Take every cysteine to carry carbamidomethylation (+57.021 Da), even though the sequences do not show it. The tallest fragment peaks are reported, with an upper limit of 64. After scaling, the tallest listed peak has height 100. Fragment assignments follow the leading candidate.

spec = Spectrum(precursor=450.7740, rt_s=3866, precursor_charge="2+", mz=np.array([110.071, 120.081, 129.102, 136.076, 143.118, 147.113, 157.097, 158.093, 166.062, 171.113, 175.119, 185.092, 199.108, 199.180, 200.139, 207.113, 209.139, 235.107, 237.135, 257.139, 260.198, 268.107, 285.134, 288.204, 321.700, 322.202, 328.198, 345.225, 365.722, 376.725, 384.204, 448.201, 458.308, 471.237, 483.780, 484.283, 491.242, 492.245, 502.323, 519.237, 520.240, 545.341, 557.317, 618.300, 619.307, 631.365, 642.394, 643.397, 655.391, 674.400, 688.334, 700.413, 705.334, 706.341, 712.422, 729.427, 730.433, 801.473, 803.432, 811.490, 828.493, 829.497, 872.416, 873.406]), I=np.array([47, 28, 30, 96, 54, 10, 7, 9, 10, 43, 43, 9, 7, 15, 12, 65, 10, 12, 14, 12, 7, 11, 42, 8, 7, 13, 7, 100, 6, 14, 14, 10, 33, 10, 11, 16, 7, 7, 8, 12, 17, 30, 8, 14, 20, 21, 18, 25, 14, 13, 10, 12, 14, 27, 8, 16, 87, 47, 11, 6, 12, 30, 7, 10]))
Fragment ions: {"147.113": "y1 +K", "260.198": "y2 +L", "502.323": "y4 +EL", "631.365": "y5 +E", "730.433": "y6 +V", "365.722": "y6 2+", "801.473": "y7 +A", "171.113": "b2 +VA", "129.102": "y1-H2O", "712.422": "y6-H2O", "143.118": "a2"}
Rank 1: VAVEELLK
ID confidence: 0.99
Modifications: none
Bond coverage: 6 of 7
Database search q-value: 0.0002
Precursor neutral mass: 899.533 Da
Probable second peptide in the scan: AYFHVSPSIGIR (3+, m/z 449.58): y1 175.119, b2 235.107, y2 288.204, y3 345.225, y4 458.308, b4 519.237, y5 545.341, b5 618.300, y6 642.394, b6 705.334, y7 729.427, y8 828.493

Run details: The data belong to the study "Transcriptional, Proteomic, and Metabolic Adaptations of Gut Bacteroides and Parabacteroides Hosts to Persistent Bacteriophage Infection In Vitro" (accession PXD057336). Digestion: trypsin. Fragmentation was carried out by HCD, with Orbitrap Exploris 480 as the instrument.